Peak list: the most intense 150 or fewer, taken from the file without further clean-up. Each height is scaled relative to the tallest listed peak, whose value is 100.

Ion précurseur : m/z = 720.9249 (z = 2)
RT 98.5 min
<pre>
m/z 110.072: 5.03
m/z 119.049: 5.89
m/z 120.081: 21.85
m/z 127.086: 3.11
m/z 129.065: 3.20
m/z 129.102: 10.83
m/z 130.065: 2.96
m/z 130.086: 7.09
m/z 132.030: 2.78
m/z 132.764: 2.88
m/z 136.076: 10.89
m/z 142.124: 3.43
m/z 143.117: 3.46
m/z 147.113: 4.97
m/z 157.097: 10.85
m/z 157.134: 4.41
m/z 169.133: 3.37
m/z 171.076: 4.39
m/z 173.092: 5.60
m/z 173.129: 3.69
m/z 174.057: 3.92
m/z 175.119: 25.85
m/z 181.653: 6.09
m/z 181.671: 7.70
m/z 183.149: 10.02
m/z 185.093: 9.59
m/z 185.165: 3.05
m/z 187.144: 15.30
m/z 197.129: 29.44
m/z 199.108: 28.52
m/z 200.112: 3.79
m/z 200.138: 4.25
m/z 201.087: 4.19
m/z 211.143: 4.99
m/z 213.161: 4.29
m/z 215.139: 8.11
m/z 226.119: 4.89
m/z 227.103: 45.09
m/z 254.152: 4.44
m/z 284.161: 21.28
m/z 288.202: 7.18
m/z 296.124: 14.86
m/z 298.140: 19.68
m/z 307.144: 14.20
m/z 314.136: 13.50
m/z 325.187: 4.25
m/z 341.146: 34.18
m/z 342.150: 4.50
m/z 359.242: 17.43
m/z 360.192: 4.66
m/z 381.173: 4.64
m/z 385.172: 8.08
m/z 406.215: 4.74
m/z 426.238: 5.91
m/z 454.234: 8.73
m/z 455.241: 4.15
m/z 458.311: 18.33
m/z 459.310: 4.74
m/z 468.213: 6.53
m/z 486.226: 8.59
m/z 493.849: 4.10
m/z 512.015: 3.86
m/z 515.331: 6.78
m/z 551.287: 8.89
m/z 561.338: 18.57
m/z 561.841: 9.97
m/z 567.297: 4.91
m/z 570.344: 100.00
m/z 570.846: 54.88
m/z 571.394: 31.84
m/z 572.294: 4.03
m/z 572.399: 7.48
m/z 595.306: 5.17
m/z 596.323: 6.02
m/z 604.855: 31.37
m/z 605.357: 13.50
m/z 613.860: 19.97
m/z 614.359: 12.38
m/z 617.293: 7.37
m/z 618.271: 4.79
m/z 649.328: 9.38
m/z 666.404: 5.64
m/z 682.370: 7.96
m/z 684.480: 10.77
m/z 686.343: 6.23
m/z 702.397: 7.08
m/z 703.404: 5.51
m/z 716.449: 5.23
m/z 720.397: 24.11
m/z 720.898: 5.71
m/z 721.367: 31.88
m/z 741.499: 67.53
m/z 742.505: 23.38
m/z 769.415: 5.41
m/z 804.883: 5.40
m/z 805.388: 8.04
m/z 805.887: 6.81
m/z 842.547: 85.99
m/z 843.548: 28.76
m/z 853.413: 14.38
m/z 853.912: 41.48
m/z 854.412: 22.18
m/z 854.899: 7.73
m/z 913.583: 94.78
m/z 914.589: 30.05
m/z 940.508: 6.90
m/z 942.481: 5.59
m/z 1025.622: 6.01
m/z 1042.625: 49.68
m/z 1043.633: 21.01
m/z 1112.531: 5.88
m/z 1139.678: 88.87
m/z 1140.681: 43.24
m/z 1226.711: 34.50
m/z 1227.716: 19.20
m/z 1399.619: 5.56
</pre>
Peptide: LTSPEATGLLVALR
Reliability: confident
Modified residues: none
Molecular formula: C64H113N17O20
Share of listed intensity explained: 68%
Bonds covered: 12 of 13
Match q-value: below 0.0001
From protein: Protein PafC (pafC, P9WIL9)
Species: Mycobacterium tuberculosis
Measured neutral mass: 1439.835 Da
Peak labels: 175.119 [y(1)], 288.202 [y(2)], 359.242 [y(3)], 458.311 [y(4)], 571.394 [y(5)], 684.480 [y(6)], 741.499 [y(7)], 842.547 [y(8)], 913.583 [y(9)], 1042.625 [y(10)], 1139.678 [y(11)], 570.344 [y(11)^2+], 1226.711 [y(12)], 613.860 [y(12)^2+], 215.139 [b(2)], 561.338 [y(11)-18^2+], 604.855 [y(12)-18^2+], 197.129 [b(2)-18], 284.161 [b(3)-18], 187.144 [a(2)], 157.097 [internal SP-28], 173.092 [internal AT], 185.093 [internal SP], 185.165 [internal LV-28], 199.108 [internal PE-28], 201.087 [internal EA], 213.161 [internal LV], 227.103 [internal PE], 296.124 [internal SPE-18], 298.140 [internal PEA], 314.136 [internal SPE], 385.172 [internal SPEA], 200.112 [internal PE-28 M+1], 459.310 [y(4) M+1], 561.841 [y(11)-18^2+ M+1], 570.846 [y(11)^2+ M+1], 572.399 [y(5) M+1], 605.357 [y(12)-18^2+ M+1], 614.359 [y(12)^2+ M+1], 742.505 [y(7) M+1], 843.548 [y(8) M+1], 914.589 [y(9) M+1], 1043.633 [y(10) M+1], 1140.681 [y(11) M+1], 1227.716 [y(12) M+1]

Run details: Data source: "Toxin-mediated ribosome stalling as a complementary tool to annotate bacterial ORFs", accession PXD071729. The sample material stems from Mycobacterium tuberculosis H37Rv. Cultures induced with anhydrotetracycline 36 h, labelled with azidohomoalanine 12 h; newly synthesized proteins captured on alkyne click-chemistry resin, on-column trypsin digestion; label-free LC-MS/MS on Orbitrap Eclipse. The peptides come from proteins digested with trypsin. Data acquired on Orbitrap Eclipse.